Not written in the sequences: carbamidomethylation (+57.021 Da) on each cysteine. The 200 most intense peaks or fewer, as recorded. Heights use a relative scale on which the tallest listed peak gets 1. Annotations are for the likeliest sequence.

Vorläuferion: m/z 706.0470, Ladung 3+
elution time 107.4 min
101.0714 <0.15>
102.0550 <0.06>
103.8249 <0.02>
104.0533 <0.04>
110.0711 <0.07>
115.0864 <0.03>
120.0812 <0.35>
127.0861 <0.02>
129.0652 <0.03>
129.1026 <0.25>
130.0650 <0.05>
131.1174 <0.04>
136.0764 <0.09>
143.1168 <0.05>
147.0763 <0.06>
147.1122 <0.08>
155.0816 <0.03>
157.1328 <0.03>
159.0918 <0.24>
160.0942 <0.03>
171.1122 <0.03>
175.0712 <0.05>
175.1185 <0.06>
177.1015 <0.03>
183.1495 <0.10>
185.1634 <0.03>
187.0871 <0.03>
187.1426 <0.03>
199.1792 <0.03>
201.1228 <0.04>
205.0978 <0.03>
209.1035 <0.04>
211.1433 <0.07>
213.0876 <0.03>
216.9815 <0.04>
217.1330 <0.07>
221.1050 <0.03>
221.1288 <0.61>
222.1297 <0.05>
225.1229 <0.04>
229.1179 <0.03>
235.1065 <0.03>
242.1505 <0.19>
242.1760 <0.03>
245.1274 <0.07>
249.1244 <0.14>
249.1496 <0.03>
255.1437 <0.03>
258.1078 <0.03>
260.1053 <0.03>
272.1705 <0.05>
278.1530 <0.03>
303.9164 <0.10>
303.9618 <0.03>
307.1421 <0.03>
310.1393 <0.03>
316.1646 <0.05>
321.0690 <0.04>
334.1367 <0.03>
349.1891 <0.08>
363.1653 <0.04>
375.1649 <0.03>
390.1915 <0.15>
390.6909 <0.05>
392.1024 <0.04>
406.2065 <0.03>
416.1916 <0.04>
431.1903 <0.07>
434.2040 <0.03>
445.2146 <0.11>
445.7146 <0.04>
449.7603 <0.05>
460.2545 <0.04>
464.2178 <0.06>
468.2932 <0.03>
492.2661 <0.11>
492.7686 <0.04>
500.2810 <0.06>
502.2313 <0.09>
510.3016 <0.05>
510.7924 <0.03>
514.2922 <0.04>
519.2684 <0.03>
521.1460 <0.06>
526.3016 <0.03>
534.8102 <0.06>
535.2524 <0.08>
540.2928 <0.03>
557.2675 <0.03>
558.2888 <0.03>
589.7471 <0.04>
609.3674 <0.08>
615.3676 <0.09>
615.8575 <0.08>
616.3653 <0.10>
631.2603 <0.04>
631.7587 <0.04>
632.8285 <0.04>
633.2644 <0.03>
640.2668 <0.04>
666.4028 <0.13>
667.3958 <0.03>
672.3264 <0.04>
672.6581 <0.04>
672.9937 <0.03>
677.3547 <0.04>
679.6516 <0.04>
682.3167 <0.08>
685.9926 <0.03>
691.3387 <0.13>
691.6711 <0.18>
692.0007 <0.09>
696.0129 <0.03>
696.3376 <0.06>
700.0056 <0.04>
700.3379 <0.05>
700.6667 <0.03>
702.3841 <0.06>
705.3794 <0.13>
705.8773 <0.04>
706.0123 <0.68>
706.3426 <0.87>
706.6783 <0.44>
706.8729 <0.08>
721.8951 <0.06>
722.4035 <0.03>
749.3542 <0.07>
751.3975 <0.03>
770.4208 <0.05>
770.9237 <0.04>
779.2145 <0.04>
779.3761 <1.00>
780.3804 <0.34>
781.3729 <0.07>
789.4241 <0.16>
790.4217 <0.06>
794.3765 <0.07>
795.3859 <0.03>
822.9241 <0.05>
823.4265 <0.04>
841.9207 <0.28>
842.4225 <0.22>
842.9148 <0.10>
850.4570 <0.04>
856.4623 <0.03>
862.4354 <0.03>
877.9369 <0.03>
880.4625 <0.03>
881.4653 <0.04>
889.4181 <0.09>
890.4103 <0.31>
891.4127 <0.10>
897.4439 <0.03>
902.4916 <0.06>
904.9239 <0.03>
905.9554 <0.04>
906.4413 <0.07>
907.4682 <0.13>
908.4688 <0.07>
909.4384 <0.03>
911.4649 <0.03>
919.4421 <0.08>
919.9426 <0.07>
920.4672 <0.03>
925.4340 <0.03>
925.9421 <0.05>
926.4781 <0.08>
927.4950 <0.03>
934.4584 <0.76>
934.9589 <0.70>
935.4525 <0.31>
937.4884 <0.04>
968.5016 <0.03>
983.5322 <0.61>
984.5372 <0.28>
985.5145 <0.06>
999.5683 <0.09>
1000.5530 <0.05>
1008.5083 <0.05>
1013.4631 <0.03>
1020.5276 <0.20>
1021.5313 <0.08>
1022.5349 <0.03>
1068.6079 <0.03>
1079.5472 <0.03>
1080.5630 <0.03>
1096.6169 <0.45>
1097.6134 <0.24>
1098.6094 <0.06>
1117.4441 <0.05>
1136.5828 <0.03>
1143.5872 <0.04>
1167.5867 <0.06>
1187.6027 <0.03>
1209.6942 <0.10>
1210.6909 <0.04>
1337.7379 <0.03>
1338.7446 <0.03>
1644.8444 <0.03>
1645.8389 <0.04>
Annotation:
147.11  y1 +K
278.15  y2 +M
349.19  y3 +A
464.22  y4 +D
535.25  y5 +A
682.32  y6 +F
779.38  y7 +P
390.19  y7²⁺
1020.53  y9 +LQ
677.35  y12²⁺ +YGI
510.30  b5
609.37  b6 +V
666.40  b7 +G
983.53  b10 +PYG
492.27  b10²⁺
1096.62  b11 +I
1209.69  b12 +L
1337.74  b13 +Q
985.51  b19²⁺
129.10  y1-H2O
889.42  y8-H2O
890.41  y8-NH3
445.21  y8-H2O²⁺
558.29  y10-H2O²⁺
540.29  b11-NH3²⁺
911.46  b18-NH3²⁺
258.11  ADA internal
316.16  PFA internal
375.16  GPYG internal
431.19  PFAD internal
502.23  PFADA internal
101.07  Imm-Q
104.05  Imm-M
120.08  Imm-F
136.08  Imm-Y
390.69  y7²⁺ isotope
445.71  y8-H2O²⁺ isotope
492.77  b10²⁺ isotope
780.38  y7 isotope
891.41  y8-NH3 isotope
984.54  b10 isotope
1021.53  y9 isotope
1022.53  y9 2nd isotope
1097.61  b11 isotope
1098.61  b11 2nd isotope
1210.69  b12 isotope
1338.74  b13 isotope
Peptide: KGPNIVGPYGILQPFADAMK - 99%
Elemental formula: C98H154N24O26S
Bond coverage: 14 of 19
Observed mass: 2115.119 Da

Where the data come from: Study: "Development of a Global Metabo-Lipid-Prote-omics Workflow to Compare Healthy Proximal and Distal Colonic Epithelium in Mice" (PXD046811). Species of origin: Mus musculus. Conditions of this sample: genotype: wild type; health: healthy. Proteins were proteolysed with trypsin. Instrument = Q Exactive HF-X; fragmentation = HCD.